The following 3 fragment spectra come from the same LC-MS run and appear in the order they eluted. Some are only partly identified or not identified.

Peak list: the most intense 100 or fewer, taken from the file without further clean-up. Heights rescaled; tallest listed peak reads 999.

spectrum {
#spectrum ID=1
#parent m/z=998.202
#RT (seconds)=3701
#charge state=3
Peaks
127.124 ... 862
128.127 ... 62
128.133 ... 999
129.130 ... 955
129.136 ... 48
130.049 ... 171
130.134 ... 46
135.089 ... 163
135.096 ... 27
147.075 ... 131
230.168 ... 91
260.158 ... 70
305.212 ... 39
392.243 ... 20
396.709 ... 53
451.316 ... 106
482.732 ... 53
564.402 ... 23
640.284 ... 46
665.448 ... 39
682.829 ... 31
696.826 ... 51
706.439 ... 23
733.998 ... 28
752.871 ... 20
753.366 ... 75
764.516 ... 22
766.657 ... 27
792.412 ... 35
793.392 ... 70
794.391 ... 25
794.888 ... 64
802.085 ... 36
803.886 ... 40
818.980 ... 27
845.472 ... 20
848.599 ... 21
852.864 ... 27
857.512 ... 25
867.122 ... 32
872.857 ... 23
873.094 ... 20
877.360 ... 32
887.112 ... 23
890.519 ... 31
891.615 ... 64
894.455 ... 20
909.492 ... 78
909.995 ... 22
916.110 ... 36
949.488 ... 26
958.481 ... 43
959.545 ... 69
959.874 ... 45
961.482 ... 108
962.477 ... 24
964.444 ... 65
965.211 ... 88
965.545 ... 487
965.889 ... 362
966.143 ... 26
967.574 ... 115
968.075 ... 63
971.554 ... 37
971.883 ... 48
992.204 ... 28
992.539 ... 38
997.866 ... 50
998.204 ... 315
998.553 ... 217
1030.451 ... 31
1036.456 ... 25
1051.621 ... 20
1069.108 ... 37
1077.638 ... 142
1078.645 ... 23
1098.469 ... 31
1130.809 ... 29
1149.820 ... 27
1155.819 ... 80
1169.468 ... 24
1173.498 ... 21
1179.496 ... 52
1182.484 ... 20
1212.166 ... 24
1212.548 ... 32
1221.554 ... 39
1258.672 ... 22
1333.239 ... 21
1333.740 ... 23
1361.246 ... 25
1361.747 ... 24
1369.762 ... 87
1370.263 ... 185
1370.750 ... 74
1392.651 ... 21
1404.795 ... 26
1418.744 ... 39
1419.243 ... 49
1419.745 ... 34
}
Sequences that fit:
  (tmtpro)-SQTGDVS(ph)PK(tmtpro)AQQPSEVTLK(tmtpro) [secure, 99%]
Molecular formula: C108[13C]21H218N27[15N]6O44P
Matched intensity: 57%
Backbone bonds with an ion: 10 of 18
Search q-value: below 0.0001
Protein: Arf-GAP with SH3 domain, ANK repeat and PH domain-containing protein 1 (ASAP1, Q9ULH1)
Fragment matches: 127.124 reporter, 128.127 reporter, 128.133 reporter, 129.130 reporter, 129.136 reporter, 130.134 reporter, 305.212 intact tag, 392.243 b1, 451.316 y1, 564.402 y2, 665.448 y3, 764.516 y4, 793.392 b5, 794.391 b5 iso1, 845.472 b11-H3PO4++, 857.512 int PK(tmtpro)AQQ, 894.455 b11++, 909.492 b12-H3PO4++, 909.995 b12-H3PO4++ iso1, 949.488 b12-H2O++, 958.481 b12++, 961.482 b7-H3PO4, 965.545 prec-H3PO4+++, 967.574 y12++, 968.075 y12++ iso1, 992.204 prec-H2O+++, 992.539 prec-H2O+++ iso1, 998.204 prec+++, 1051.621 y14-H3PO4++, 1077.638 y7, 1078.645 y7 iso1, 1404.795 y10

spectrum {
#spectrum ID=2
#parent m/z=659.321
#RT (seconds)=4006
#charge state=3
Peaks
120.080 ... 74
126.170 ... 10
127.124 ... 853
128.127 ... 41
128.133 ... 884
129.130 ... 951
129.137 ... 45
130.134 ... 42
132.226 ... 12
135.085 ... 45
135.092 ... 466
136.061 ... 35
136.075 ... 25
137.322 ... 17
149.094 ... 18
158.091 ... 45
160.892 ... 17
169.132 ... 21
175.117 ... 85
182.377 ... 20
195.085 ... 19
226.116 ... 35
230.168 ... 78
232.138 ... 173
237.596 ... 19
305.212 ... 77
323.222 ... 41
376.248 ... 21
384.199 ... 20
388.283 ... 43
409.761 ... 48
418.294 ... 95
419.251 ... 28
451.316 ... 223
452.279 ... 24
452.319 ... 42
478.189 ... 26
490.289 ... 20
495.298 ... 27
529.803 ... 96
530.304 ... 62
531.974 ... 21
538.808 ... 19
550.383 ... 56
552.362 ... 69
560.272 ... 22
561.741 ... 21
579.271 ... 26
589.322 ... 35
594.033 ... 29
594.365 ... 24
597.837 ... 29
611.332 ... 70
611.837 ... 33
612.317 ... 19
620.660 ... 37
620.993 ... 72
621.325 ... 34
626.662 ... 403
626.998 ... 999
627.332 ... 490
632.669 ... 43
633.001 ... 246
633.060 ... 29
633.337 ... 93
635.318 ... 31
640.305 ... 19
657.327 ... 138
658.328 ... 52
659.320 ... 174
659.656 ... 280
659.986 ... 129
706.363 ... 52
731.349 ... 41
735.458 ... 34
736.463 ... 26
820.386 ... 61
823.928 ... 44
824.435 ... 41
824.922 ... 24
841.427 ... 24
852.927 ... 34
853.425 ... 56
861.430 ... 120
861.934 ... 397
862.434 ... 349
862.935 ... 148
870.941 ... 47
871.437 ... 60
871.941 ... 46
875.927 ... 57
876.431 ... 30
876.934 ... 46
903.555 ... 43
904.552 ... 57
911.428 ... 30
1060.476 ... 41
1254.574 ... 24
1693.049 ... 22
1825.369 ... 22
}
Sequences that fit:
  (tmtpro)-LPFRGNS(ph)YPGAAEGR [secure, 99%]
Molecular formula: C78[13C]7H132N23[15N]2O27P
Matched intensity: 48%
Backbone bonds with an ion: 7 of 14
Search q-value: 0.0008
Protein: Zinc finger protein 629 (ZNF629, Q9UEG4)
Fragment matches: 120.080 imm(F), 127.124 reporter, 128.127 reporter, 128.133 reporter, 129.130 reporter, 129.137 reporter, 130.134 reporter, 136.075 imm(Y), 158.091 y1-NH3, 175.117 y1, 226.116 int PGA, 232.138 y2, 305.212 intact tag, 409.761 b4++, 418.294 b1, 529.803 b7-H3PO4++, 530.304 b7-H3PO4++ iso1, 560.272 y6, 611.332 b8-H3PO4++, 611.837 b8-H3PO4++ iso1, 626.662 prec-H3PO4+++, 640.305 y7-NH3, 657.327 y7, 658.328 y7 iso1, 659.320 prec+++, 659.656 prec+++ iso1, 659.986 prec+++ iso2, 820.386 y8, 823.928 b13-H3PO4++, 824.435 b13-H3PO4++ iso1, 1060.476 y11-H3PO4

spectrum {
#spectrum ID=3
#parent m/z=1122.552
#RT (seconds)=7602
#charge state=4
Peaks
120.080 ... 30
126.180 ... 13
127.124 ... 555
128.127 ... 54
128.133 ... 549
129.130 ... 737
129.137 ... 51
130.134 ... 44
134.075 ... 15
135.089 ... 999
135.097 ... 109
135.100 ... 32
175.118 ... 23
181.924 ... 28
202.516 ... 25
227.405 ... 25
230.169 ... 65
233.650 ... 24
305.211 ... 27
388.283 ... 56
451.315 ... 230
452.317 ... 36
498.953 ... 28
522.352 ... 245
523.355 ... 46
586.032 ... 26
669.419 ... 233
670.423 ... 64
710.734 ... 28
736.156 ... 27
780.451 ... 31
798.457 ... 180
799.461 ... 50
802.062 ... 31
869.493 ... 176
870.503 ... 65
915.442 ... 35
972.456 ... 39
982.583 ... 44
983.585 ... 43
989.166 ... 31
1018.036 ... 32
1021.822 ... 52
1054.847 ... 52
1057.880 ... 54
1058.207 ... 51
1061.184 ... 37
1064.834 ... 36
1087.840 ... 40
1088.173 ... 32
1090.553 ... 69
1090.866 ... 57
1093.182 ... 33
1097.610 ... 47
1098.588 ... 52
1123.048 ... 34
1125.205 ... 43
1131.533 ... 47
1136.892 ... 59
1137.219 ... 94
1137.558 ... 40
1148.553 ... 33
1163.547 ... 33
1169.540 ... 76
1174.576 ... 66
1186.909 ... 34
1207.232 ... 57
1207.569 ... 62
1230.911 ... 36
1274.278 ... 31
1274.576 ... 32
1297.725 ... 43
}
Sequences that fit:
  (tmtpro)-VSSRDK(tmtpro)LTEM(ox)AAS(ph)SQGNFEGNFESLDLAEFAK(tmtpro) [outside chance, 25%]
  (tmtpro)-VSSRDK(tmtpro)LTEM(ox)AASS(ph)QGNFEGNFESLDLAEFAK(tmtpro) [outside chance, 20%]
  (tmtpro)-VS(ph)SRDK(tmtpro)LTEM(ox)AASSQGNFEGNFESLDLAEFAK(tmtpro) [outside chance, 15%]
  (tmtpro)-VSS(ph)RDK(tmtpro)LTEM(ox)AASSQGNFEGNFESLDLAEFAK(tmtpro) [outside chance, 15%]
  none of these [outside chance, 25%]
The fragments leave the site open.
Fragment matches (top candidate): 120.080 imm(F), 127.124 reporter, 128.127 reporter, 128.133 reporter, 129.130 reporter, 129.137 reporter, 130.134 reporter, 305.211 intact tag, 451.315 y1, 452.317 y1 iso1, 522.352 y2, 523.355 y2 iso1, 669.419 y3, 670.423 y3 iso1, 780.451 y4-H2O, 798.457 y4, 799.461 y4 iso1, 869.493 y5, 870.503 y5 iso1, 982.583 y6, 983.585 y6 iso1, 1093.182 b24+++, 1097.610 y7, 1148.553 b15++, 1297.725 y9

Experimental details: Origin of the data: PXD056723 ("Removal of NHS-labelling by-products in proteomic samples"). The study covers Homo sapiens and Bos taurus. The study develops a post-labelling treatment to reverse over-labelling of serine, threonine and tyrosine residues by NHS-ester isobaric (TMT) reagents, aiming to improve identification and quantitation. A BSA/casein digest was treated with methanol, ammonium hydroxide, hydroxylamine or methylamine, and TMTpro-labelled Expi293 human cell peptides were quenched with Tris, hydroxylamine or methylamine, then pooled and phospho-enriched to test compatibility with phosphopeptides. Conditions of this sample: strain: Expi293; material: cell line tryptic peptides; treatment: pooled quench conditions; extract: phosphopeptide enriched (Zr IMAC); pooled channels: Tris, hydroxylamine, methylamine quench. Proteolysis: trypsin. Precursors were fragmented using HCD; instrument: Orbitrap Ascend.